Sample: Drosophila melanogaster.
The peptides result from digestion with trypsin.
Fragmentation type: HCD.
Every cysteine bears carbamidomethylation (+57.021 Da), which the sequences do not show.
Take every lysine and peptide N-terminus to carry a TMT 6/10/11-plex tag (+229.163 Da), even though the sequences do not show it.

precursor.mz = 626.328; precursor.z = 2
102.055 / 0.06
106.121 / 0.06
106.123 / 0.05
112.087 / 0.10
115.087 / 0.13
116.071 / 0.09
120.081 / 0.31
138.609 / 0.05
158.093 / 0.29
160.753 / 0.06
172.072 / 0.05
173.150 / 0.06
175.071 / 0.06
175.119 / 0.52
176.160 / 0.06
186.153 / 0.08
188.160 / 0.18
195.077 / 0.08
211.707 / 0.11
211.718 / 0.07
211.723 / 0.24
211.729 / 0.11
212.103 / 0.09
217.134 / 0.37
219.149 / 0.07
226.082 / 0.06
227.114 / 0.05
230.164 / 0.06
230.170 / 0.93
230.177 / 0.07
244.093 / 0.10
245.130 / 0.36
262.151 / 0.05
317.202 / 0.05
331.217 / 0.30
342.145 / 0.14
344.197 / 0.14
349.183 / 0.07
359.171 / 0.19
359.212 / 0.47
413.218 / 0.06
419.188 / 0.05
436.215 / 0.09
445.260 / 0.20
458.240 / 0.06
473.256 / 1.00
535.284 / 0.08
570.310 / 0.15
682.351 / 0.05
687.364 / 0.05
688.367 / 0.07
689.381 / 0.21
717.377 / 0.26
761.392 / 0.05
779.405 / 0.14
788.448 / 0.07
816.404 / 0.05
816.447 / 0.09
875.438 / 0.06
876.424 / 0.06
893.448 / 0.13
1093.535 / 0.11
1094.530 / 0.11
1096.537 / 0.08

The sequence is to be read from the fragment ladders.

With m/z 626.328 and charge 2+, the precursor has a neutral mass of 1250.641 Da.

Series: y; read from: C-terminus; start: water plus a proton (19.018):
y1 175.119: +156.101 = R
y2 262.151: +87.032 = S
y3 349.183: +87.032 = S
y4 436.215: +87.032 = S
y5 535.284: +99.069 = V
y6 682.351: +147.067 = F
y7 779.405: +97.054 = P
y8 893.448: +114.043 = N
Last y -> MH+ (whole peptide): 358.20 = maybe E, after taking off the terminal +229.16

b ions in order from the N-terminus, measured from a proton (1.007):
b1 359.212: +358.205 = maybe E, after taking off the terminal +229.16
b2 473.256: +114.044 = N
b3 570.310: +97.054 = P
b4 717.377: +147.067 = F
b5 816.447: +99.070 = V

These singly charged ions give only part of the sequence: [358.205]NPFVSSSR.

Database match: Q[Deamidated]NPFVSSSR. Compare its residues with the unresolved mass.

- [TMT6plex]-Q[Deamidated]: calculated 358.206, observed 358.205
Its calculated mass is 1250.646 Da, and the precursor gives 1250.641.

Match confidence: 99%
Peak identities:
  112.09 imm. R-NH3
  120.08 imm. F
  158.09 y1-NH3
  175.07 internal-SS
  175.12 y1
  212.10 internal-NP
  217.13 internal-PF-CO
  230.17 tag ion
  245.13 internal-PF
  262.15 y2
  331.22 a1
  344.20 internal-PFV
  349.18 y3
  359.17 internal-NPF
  359.21 b1
  419.19 y4-NH3
  436.22 y4
  445.26 a2
  458.24 internal-NPFV
  473.26 b2
  535.28 y5
  570.31 b3
  682.35 y6
  689.38 a4
  717.38 b4
  761.39 y7-H2O
  779.41 y7
  788.45 a5
  816.45 b5
  875.44 y8-H2O
  876.42 y8-NH3
  893.45 y8